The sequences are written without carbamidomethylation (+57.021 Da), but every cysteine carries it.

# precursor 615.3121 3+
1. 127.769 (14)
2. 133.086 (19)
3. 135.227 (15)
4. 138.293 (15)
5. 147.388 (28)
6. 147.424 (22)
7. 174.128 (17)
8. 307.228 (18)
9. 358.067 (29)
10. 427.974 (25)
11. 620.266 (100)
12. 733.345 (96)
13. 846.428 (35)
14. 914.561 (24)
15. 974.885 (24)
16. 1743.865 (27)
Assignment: GTPEQLMLQLIEDNSR 0.60 / another sequence or form 0.40
Measured neutral mass: 1842.914 Da
Ions assigned: y5 = 620.266 | y6 = 733.345 | y7 = 846.428

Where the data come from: Organisms in this study: Spodoptera frugiperda and Trichoplusia ni. Experimental condition: strain: High Five; material: cells; extract: tryptic peptides, high pH reversed-phase prefractionated; method: MaxQuant Andromeda peak list, HCD FTMS. The digestion used trypsin. Processing: isotope clusters collapsed and converted to charge 1; other peaks left as measured.